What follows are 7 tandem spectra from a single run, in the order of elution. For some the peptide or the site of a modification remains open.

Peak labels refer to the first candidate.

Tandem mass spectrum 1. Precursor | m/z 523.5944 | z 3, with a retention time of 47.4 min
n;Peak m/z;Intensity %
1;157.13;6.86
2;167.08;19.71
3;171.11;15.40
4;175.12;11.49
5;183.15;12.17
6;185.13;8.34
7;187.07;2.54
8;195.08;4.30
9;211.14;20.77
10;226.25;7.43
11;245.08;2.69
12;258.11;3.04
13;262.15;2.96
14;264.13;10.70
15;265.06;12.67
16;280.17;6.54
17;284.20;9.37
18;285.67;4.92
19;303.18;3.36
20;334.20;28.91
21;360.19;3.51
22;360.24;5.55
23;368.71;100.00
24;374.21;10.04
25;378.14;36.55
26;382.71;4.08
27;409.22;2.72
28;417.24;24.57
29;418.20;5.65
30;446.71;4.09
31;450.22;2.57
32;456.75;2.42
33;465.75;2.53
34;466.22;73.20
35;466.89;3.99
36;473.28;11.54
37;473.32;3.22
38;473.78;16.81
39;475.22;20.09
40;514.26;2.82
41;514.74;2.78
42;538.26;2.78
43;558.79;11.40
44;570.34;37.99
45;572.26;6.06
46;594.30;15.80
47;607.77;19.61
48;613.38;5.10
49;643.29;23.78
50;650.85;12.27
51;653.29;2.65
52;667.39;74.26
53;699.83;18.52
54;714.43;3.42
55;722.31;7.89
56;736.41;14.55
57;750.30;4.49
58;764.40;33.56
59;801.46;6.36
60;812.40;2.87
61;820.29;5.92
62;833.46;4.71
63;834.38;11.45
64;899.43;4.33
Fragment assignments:
m/z 175.12: y1 +R
m/z 360.24: y3 +GK
m/z 473.32: y4 +I
m/z 812.40: y7 +TGT[Phospho]
m/z 899.43: y8 +S
m/z 450.22: y8++
m/z 514.74: y9++ +E
m/z 572.26: y10++ +D
m/z 607.77: y11++ +A
m/z 643.29: y12++ +A
m/z 699.83: y13++ +L
m/z 466.89: y13+++
m/z 171.11: b2 +GI
m/z 284.20: b3 +L
m/z 613.38: y6-H3PO4
m/z 714.43: y7-H3PO4
m/z 801.46: y8-H3PO4
m/z 465.75: y9-H3PO4++
m/z 558.79: y11-H3PO4++
m/z 594.30: y12-H3PO4++
m/z 650.85: y13-H3PO4++
m/z 258.11: internal AAD
Leading candidate: GILAADESTGT[Phospho]IGKR
Estimated confidence: 0.70
Runners-up: GILAADEST[Phospho]GTIGKR (0.20); GILAADES[Phospho]TGTIGKR (0.05)
The site of the modification is ambiguous.

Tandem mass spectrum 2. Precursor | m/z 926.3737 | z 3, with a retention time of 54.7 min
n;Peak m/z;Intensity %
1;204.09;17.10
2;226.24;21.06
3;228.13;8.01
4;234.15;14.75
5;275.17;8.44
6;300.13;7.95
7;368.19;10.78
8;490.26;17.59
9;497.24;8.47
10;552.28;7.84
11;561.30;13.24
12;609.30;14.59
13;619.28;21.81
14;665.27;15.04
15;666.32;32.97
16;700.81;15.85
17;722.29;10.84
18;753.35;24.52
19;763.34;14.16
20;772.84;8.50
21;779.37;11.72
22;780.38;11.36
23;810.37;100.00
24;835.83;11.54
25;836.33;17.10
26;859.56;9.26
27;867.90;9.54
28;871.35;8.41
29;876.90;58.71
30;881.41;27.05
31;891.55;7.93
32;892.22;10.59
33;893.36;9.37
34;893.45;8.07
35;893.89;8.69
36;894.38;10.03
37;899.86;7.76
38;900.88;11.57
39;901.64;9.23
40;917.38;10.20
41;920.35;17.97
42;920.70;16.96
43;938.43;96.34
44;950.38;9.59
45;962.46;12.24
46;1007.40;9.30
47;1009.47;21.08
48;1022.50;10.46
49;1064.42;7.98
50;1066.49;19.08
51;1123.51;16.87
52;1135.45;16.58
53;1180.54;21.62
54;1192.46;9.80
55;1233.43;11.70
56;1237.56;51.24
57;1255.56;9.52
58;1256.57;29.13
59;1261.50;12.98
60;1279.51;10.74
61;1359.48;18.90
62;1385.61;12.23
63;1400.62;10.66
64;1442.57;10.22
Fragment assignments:
m/z 234.15: y2 +SK
m/z 552.28: y6
m/z 609.30: y7 +G
m/z 666.32: y8 +G
m/z 753.35: y9 +S
m/z 810.37: y10 +G
m/z 881.41: y11 +A
m/z 938.43: y12 +G
m/z 1009.47: y13 +A
m/z 1066.49: y14 +G
m/z 1123.51: y15 +G
m/z 1180.54: y16 +G
m/z 1237.56: y17 +G
m/z 619.28: y17++
m/z 1400.62: y18 +Y
m/z 700.81: y18++
m/z 772.84: y20++ +GS
m/z 893.89: y24++
m/z 1233.43: b16
m/z 665.27: b8-H3PO4
m/z 722.29: b9-H3PO4
m/z 836.33: b11-H3PO4
m/z 893.36: b12-H3PO4
m/z 950.38: b13-H3PO4
m/z 1007.40: b14-H3PO4
m/z 1064.42: b15-H3PO4
m/z 1135.45: b16-H3PO4
m/z 1279.51: b18-H3PO4
m/z 1359.48: b18-H2O
m/z 1442.57: b19-H3PO4
m/z 920.70: parent-NH3+++
Leading candidate: YGGGGGS[Phospho]FGGGGGGGAGSYGGGGAGAGSGGGGGFSK
Estimated confidence: 0.99
Chemical formula: C111H158N37O46P
Precursor mass error: +3.4 ppm
Intensity explained: 61%
Bond coverage: 16 of 35

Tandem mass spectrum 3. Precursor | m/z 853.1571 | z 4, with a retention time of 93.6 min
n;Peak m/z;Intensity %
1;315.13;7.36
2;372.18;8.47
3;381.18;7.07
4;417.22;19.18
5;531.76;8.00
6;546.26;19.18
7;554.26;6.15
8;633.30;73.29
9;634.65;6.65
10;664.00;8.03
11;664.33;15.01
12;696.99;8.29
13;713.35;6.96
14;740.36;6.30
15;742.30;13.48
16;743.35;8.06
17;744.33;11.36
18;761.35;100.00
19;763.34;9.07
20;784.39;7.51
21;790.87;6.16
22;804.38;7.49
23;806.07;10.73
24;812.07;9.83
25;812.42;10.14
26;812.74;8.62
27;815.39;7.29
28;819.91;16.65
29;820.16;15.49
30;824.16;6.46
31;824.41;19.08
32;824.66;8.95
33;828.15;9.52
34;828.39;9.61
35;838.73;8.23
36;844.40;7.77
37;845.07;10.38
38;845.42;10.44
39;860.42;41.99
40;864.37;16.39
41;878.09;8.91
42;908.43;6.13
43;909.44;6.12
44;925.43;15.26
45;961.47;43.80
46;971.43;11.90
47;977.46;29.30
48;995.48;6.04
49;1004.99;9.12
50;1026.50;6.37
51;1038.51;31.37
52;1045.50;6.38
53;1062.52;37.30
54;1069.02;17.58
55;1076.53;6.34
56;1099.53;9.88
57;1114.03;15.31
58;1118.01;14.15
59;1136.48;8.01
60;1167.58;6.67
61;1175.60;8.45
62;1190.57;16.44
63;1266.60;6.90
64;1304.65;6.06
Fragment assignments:
m/z 417.22: y3 +NQR
m/z 546.26: y4 +E
m/z 633.30: y5 +S
m/z 761.35: y6 +Q
m/z 381.18: y6++
m/z 860.42: y7 +V
m/z 961.47: y8 +T
m/z 1062.52: y9 +T
m/z 531.76: y9++
m/z 1175.60: y10 +L
m/z 1304.65: y11 +E
m/z 1136.48: b10
m/z 1118.01: b21++
m/z 744.33: y6-NH3
m/z 372.18: y6-H2O++
m/z 1045.50: y9-NH3
m/z 554.26: b6-H3PO4
m/z 925.43: b9-H3PO4
m/z 1038.51: b10-H3PO4
m/z 824.41: b16-H3PO4++
m/z 1069.02: b21-H3PO4++
m/z 1266.60: b24-H2O++
Leading candidate: AS[Phospho]LGNEEELIKPPESATSTAELTTVQSENQR
Estimated confidence: 0.90
Chemical formula: C138H230N39O59P
Precursor mass error: +1.7 ppm
Intensity explained: 55%
Bond coverage: 10 of 30

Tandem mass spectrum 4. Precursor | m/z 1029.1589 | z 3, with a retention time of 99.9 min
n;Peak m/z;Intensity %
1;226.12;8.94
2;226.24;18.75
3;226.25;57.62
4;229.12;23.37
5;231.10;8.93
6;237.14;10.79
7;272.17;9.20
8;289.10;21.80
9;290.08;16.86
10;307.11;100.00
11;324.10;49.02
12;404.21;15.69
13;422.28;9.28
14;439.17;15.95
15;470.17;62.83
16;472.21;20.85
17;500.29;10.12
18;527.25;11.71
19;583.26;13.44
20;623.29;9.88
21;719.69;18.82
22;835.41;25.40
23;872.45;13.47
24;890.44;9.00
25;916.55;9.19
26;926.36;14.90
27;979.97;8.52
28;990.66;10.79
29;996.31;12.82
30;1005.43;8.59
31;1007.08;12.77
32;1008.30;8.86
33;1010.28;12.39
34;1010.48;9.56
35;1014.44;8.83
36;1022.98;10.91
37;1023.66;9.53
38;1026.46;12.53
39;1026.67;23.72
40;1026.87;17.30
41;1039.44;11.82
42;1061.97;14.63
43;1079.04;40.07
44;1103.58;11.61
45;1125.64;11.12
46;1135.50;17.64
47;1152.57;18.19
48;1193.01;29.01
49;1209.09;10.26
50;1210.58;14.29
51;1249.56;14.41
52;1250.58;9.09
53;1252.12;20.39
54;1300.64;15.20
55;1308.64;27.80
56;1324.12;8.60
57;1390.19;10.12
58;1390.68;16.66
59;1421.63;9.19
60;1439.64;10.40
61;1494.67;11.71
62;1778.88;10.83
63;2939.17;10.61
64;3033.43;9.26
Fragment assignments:
m/z 307.11: y2 +C[Carbamidomethyl]Q
m/z 470.17: y3 +Y
m/z 583.26: y4 +I
m/z 1209.09: y21++
m/z 1324.12: y23++ +TE
m/z 439.17: b3 +M[Oxidation]YQ
m/z 926.36: b7
m/z 1039.44: b8 +L
m/z 1439.64: b12
m/z 1152.57: b20++
m/z 1252.12: b22++ +QA
m/z 1308.64: b23++ +I
m/z 1390.19: b24++ +Y
m/z 289.10: y2-H2O
m/z 290.08: y2-NH3
m/z 1421.63: b12-H2O
m/z 527.25: internal PSNID
Leading candidate: M[Oxidation]YQTEQELGTEIKPIPSNIDQAIYC[Carbamidomethyl]Q
Estimated confidence: 0.90
Chemical formula: C133H209N33O47S2
Precursor mass error: +4.2 ppm
Intensity explained: 34%
Bond coverage: 9 of 25

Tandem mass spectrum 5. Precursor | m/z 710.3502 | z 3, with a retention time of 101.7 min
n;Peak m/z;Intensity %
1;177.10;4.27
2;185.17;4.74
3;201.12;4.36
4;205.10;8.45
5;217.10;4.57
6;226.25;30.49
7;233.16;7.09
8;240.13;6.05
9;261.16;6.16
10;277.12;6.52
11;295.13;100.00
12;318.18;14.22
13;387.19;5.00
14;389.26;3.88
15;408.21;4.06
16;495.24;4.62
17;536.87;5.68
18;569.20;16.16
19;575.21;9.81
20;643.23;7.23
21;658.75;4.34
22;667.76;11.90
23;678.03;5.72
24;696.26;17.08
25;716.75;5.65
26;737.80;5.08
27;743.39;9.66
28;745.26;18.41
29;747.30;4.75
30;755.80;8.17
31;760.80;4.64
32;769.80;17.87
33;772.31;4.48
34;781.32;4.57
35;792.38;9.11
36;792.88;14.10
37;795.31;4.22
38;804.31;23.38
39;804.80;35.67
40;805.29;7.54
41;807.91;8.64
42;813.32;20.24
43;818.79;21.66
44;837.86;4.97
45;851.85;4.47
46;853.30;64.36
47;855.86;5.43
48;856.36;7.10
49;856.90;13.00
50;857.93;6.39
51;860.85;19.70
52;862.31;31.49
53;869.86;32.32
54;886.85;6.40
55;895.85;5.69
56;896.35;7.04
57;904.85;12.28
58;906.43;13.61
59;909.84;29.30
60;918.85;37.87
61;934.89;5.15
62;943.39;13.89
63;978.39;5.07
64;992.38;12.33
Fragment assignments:
m/z 792.38: y14++
m/z 856.90: y15++ +E
m/z 906.43: y16++ +V
m/z 205.10: b2 +FG
m/z 318.18: b3 +I
m/z 743.39: y14-H3PO4++
m/z 807.91: y15-H3PO4++
m/z 177.10: a2
m/z 792.88: y14++ 13C
Leading candidate: FGIVEGLM[Oxidation]TTVHS[Phospho]ITATQK
Estimated confidence: 0.25
Runners-up: FGIVEGLM[Oxidation]TT[Phospho]VHSITATQK (0.10); FGIVEGLM[Oxidation]T[Phospho]TVHSITATQK (0.10); FGIVEGLM[Oxidation]TTVHSITAT[Phospho]QK (0.05)
The site of the modification is ambiguous.

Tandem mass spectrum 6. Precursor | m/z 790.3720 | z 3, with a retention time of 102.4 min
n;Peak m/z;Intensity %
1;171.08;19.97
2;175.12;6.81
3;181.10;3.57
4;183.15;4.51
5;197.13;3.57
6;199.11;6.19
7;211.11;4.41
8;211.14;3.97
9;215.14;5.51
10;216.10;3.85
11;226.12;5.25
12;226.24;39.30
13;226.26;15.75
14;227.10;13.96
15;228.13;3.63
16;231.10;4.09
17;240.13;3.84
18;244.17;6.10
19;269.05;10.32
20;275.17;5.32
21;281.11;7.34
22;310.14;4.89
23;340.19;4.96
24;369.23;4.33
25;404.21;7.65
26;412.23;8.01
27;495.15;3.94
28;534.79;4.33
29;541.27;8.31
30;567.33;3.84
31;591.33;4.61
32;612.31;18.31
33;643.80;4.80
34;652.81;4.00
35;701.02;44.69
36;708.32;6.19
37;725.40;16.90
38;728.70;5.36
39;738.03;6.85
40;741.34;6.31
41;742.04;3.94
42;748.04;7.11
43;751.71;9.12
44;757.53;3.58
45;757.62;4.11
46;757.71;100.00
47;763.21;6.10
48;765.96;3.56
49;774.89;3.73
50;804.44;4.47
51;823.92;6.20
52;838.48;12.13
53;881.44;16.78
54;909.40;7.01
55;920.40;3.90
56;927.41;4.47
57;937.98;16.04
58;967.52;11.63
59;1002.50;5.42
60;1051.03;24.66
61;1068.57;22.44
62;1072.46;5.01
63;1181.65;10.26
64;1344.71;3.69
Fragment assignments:
m/z 275.17: y2 +QK
m/z 412.23: y3 +H
m/z 541.27: y4 +E
m/z 612.31: y5 +A
m/z 725.40: y6 +L
m/z 838.48: y7 +L
m/z 967.52: y8 +E
m/z 1068.57: y9 +T
m/z 534.79: y9++
m/z 1181.65: y10 +L
m/z 591.33: y10++
m/z 1344.71: y11 +Y
m/z 823.92: y14++ +SSQ
m/z 881.44: y15++ +D
m/z 937.98: y16++ +I
m/z 1002.50: y17++ +E
m/z 1051.03: y18++ +P
m/z 701.02: y18+++
m/z 269.05: b2 +ST[Phospho]
m/z 495.15: b4 +PE
m/z 171.08: b2-H3PO4
m/z 927.41: b9-H3PO4
m/z 757.71: parent-H3PO4+++
m/z 197.13: internal LT-H2O
m/z 199.11: internal PE-CO
m/z 215.14: internal LT
m/z 216.10: internal SQ
m/z 227.10: internal PE
m/z 231.10: internal TE
m/z 340.19: internal PEI
Leading candidate: ST[Phospho]PEIDSSQYLTELLAEHQK
Estimated confidence: 0.60
Runners-up: S[Phospho]TPEIDSSQYLTELLAEHQK (0.40)
The site of the modification is ambiguous.

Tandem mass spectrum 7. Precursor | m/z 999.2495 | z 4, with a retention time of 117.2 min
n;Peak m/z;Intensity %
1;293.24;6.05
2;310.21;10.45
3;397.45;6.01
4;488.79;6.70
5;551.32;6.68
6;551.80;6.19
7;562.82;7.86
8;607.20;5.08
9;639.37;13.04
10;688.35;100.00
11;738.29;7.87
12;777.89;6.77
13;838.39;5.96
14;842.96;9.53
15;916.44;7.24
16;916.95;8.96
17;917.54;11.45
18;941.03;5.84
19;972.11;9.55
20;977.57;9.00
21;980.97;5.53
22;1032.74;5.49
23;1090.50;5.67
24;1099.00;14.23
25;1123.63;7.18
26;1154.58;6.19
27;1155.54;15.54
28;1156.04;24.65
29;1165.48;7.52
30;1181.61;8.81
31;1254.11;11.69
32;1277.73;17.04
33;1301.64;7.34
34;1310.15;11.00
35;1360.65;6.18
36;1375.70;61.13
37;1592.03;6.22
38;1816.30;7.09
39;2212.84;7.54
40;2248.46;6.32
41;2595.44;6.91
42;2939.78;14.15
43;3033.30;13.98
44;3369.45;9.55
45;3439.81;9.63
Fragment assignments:
m/z 551.32: y5
m/z 917.54: y9
m/z 1181.61: y11 +PS[Phospho]
m/z 1375.70: y13 +PP
m/z 688.35: y13++
m/z 842.96: y16++ +PVL
m/z 488.79: b10++
m/z 1123.63: b11 +F
m/z 916.44: b19++
m/z 1099.00: b22++ +YSD
m/z 1155.54: b23++ +L
m/z 1310.15: b26++ +PVL
m/z 1277.73: y13-H3PO4
m/z 639.37: y13-H3PO4++
m/z 777.89: b16-H2O++
m/z 1301.64: b26-NH3++
m/z 310.21: internal LPV
m/z 916.95: b19++ 13C
m/z 1156.04: b23++ 13C
Leading candidate: KPPPPPPPPAFMSSSGGSDYSDLPVLPPPS[Phospho]PGLVLGFSK
Estimated confidence: 0.60

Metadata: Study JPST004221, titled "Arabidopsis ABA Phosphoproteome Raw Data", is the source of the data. Taxonomy: Arabidopsis thaliana. Phosphopeptides enriched by HAMMOC (hydroxy acid-modified metal oxide chromatography); label-free quantification by data-dependent acquisition on a Q Exactive. Proteolytic enzyme: trypsin. Acquired on Q Exactive with HCD.